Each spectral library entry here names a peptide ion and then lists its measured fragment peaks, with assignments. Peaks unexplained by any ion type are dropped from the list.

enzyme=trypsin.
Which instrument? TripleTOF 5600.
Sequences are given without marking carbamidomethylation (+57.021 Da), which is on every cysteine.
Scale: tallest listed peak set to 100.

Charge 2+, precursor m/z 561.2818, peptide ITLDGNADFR
175.117 : 10 [y1]
187.145 : 29 [a2]
197.129 : 8 [b2-18]
215.139 : 31 [b2]
305.165 : 10 [y2-17]
310.209 : 14 [b3-18]
322.190 : 56 [y2]
437.217 : 6 [y3]
443.253 : 10 [b4]
504.745 : 6 [y9^2+]
508.246 : 10 [y4]
552.277 : 9 [precursor-18^2+]
622.293 : 11 [y5]
662.291 : 5 [y6-17]
679.322 : 41 [y6]
776.335 : 3 [y7-18]
777.318 : 4 [y7-17]
782.377 : 4 [b8-18]
794.338 : 71 [y7]
800.382 : 4 [b8]
889.420 : 3 [y8-18]
907.432 : 100 [y8]
990.474 : 3 [y9-18]
1008.457 : 26 [y9]
Confidence: very strong

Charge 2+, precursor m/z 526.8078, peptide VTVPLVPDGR
158.091 : 3 [y1-17]
173.126 : 4 [a2]
183.113 : 8 [b2-18]
183.149 : 8 [PL-28 internal]
201.120 : 7 [b2]
211.143 : 19 [PL internal]
213.088 : 3 [PD internal]
232.138 : 39 [y2]
282.180 : 16 [b3-18]
330.141 : 5 [y3-17]
347.171 : 4 [y3]
377.218 : 34 [y7^2+]
409.279 : 2 [VPLV internal]
444.216 : 27 [y4]
522.295 : 2 [PLVPD internal]
543.292 : 12 [y5]
656.376 : 12 [y6]
753.423 : 100 [y7]
852.489 : 12 [y8]
1052.614 : 18 [precursor]
Confidence: very strong